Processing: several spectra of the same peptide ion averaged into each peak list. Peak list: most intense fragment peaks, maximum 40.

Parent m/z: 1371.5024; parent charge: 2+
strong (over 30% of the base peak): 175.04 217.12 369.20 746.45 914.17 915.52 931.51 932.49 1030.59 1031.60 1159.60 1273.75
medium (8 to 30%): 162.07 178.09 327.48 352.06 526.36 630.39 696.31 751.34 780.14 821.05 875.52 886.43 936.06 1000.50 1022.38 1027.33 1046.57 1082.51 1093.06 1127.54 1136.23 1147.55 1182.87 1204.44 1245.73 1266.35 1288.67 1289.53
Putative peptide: SEEEEES[+79.9663]S[+79.9663]EEQ[+0.9840]EEVGQGYHTIR - 45%; else SEEEEES[+79.9663]S[+79.9663]EEQEEVGQ[+0.9840]GYHTIR - 20%; else S[+79.9663]EEEEESS[+79.9663]EEQEEVGQ[+0.9840]GYHTIR - 10%; else S[+79.9663]EEEEES[+79.9663]SEEQEEVGQ[+0.9840]GYHTIR - 10%
From protein: Globulin-1 S allele (GLB1, P15590) | Protein positions: 401-422 | Organism: Zea mays
Interpreted peaks under the best match: 175.04 -> y1, 217.12 -> b2, 526.36 -> y4, 746.45 -> y6, 931.51 -> y8, 1030.59 -> y9, 1159.60 -> y10, 1288.67 -> y11, 1289.53 -> y11+i

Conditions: Biological source: Zea mays. These are HCD spectra. Fragment m/z values are accurate only to about 0.5.